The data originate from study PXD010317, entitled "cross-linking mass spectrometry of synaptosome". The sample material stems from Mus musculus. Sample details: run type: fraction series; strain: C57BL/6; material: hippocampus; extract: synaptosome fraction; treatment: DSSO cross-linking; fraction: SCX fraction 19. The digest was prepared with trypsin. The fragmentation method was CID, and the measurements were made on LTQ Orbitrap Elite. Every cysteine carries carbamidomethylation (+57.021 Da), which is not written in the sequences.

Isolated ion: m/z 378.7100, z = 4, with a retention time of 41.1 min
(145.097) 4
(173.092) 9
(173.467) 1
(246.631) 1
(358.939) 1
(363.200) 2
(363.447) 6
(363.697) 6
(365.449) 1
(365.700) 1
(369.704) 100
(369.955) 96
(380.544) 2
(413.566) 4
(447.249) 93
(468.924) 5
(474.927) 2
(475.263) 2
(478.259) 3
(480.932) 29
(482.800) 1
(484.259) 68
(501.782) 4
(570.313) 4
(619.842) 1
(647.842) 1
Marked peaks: 501.782 = y9^2, 570.313 = y10^2 +H, 380.544 = y10^3, 619.842 = y11^2 +V, 413.566 = y11^3, 447.249 = y12^3 +T, 480.932 = y13^3 +T, 173.092 = b2 +AT, 647.842 = b12^2, 246.631 = b5-18^2, 145.097 = a2
Suggested sequence: ATTVHAVRDTELAK 0.90
Molecular formula: C64H110N20O22; Monoisotopic mass: 1510.8104 Da; Share of listed intensity explained: 34%; Bonds covered: 6 of 13; Source protein: Patatin-like phospholipase domain-containing protein 6 (Pnpla6, Q3TRM4); Protein positions: 690-703; Neutral mass: 1510.811 Da; Stretches of unproven order: A6-L12, A13-K14